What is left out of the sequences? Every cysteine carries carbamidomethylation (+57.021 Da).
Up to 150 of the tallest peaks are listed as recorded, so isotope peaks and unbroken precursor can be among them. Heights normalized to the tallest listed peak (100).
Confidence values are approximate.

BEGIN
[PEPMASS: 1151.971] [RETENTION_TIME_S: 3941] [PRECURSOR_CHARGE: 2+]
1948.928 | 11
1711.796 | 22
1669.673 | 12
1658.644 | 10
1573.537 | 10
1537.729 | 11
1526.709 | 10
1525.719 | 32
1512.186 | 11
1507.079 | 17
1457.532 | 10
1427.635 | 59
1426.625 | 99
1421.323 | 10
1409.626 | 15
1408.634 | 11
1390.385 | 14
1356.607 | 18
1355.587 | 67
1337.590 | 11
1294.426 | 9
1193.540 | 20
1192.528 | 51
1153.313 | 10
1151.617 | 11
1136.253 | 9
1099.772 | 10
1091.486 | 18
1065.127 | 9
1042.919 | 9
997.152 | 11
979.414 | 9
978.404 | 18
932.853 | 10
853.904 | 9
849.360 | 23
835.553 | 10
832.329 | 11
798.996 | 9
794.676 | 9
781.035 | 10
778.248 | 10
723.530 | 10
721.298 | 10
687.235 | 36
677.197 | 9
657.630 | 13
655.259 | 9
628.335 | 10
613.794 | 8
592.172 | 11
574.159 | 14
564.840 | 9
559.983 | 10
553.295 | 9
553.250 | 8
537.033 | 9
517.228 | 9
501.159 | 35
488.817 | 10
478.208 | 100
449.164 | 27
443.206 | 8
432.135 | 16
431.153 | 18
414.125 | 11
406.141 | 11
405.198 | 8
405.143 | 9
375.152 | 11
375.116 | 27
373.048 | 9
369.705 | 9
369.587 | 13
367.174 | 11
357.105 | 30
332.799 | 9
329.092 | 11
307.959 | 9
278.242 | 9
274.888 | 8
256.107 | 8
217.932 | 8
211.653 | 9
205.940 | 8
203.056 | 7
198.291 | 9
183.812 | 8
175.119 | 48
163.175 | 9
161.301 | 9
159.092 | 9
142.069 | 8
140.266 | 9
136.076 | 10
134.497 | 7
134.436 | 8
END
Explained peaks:
mz,ion
175.12,y1
478.21,y4
721.30,y6
849.36,y7
978.40,y8
1091.49,y9
1192.53,y10
1355.59,y11
1426.63,y12
1525.72,y13
1711.80,y14
375.12,b3
432.14,b4
592.17,b5
778.25,b6
832.33,y7-17
1337.59,y11-18
1408.63,y12-18
1409.63,y12-17
357.11,b3-18
414.13,b4-18
574.16,b5-18
517.23,internal CWVA
136.08,imm(Y)
159.09,imm(W)
979.41,y8+i
1193.54,y10+i
1427.64,y12+i
Sequence: [Carbamyl]-DSEGCWVAYTLEQQDGMDR 0.99
Mods: carbamylation on the N-terminus | Formula: C94H139N27O37S2 | Monoisotopic mass: 2301.9267 Da | Intensity explained: 51% | Protein: Integrin beta-2 (ITGB2, P05107) | Residues: 666-684 | Order not shown by the fragments: D1-E3, Q14-D15, G16-D18

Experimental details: Sample: Homo sapiens. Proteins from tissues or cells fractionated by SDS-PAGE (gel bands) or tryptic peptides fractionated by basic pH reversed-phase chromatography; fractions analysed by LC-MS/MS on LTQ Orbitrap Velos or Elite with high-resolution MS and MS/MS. Recorded for this sample: clinical group: histologically normal; time: adult; material: monocytes; extract: basic reversed-phase peptide fractionation; method: basic reversed-phase fractionation, LTQ Orbitrap Elite; fraction: 21. Proteolysis was carried out with trypsin. Peptide fragmentation: HCD.